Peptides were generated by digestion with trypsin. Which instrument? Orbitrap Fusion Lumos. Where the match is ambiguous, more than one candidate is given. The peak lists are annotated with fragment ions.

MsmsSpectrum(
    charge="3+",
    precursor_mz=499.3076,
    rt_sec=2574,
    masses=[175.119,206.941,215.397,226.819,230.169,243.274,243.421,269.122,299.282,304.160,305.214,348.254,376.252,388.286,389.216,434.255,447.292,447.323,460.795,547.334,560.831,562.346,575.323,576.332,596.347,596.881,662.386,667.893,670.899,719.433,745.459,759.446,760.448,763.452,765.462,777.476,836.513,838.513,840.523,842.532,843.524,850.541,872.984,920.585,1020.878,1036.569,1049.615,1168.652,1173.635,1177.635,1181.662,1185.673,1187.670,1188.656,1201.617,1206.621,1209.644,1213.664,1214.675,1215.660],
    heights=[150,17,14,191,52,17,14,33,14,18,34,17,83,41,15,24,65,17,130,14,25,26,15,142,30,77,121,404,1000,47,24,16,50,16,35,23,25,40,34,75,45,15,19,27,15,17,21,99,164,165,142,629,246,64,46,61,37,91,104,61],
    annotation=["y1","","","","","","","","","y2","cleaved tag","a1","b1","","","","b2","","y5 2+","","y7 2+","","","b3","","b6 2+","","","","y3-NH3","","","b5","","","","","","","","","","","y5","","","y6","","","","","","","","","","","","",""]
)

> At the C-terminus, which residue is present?
That is arginine (R).

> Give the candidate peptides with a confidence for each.
[TMTpro]-AAEALK[TMTpro]ER - secure, 99%

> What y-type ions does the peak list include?
y1, y2, y5, y6 and y7.